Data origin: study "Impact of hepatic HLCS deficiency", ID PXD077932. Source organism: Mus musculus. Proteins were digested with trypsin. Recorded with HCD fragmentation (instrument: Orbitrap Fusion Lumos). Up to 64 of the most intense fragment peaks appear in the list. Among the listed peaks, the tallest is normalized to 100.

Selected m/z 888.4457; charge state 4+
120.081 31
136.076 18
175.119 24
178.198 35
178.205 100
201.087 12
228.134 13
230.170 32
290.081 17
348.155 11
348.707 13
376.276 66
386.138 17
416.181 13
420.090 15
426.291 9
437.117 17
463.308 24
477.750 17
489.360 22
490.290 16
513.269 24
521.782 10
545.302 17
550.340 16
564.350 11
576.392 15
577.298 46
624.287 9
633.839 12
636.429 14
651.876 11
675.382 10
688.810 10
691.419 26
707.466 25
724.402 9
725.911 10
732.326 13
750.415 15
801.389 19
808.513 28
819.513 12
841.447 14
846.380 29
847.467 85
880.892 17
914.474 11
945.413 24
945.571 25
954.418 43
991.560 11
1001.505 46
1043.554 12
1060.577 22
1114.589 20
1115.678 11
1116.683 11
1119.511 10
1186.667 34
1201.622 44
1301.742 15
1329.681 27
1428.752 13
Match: (+229.16)-DYC(+57.02)SNHLQESLDSEPPVFLVSNVDISK(+229.16)
Estimated probability: 90%
Alternatives: none
Modified residues: a TMT 6/10/11-plex tag on the N-terminus, carbamidomethylation on C3 and a TMT 6/10/11-plex tag on K27
Monoisotopic mass: 3549.7703 Da
Mass error: -4.7 ppm
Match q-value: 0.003
Source protein: T-cell-specific guanine nucleotide triphosphate-binding protein 1 (Tgtp1, Q62293)
Peaks accounted for:
mz,ion
120.08,Imm-F
136.08,Imm-Y
230.17,whole tag
376.28,y_1
416.18,internal SNVD
463.31,y_2
576.39,y_3
624.29,b_8++
688.81,b_9++
691.42,y_4
732.33,b_10++
846.38,b_12++
880.89,b_13-H2O++
945.41,b_14-H2O++
954.42,b_14++
991.56,y_7
1119.51,b_7